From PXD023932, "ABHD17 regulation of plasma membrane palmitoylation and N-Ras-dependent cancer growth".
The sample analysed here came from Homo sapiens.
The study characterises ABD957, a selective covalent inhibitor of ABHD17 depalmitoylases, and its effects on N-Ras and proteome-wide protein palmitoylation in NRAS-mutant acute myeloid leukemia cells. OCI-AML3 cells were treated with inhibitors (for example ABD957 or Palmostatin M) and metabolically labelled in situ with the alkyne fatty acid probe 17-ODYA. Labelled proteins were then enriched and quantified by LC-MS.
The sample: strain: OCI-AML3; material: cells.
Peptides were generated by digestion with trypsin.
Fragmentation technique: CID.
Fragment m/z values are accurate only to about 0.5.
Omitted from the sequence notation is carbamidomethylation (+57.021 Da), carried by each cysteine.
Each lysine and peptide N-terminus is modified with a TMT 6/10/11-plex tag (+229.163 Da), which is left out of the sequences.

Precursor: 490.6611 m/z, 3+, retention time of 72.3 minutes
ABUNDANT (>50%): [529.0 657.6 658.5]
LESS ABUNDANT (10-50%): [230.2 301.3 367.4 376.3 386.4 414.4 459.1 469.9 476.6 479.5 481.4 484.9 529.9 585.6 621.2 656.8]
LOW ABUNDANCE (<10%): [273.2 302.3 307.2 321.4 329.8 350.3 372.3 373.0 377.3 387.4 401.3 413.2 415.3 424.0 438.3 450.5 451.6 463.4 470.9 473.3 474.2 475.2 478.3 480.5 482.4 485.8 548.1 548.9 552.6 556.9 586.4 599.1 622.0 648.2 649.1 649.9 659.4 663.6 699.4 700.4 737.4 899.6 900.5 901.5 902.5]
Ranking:
* ALPPEKK, 65%
Assigned peaks:
y1 376.3
y2²⁺ 367.4
y5²⁺ 529.0
y6²⁺ 585.6
b1 301.3
b2 414.4
b5 737.4
a1 273.2
a2 386.4
parent-H2O³⁺ 484.9
y1 isotope 377.3
b2 isotope 415.3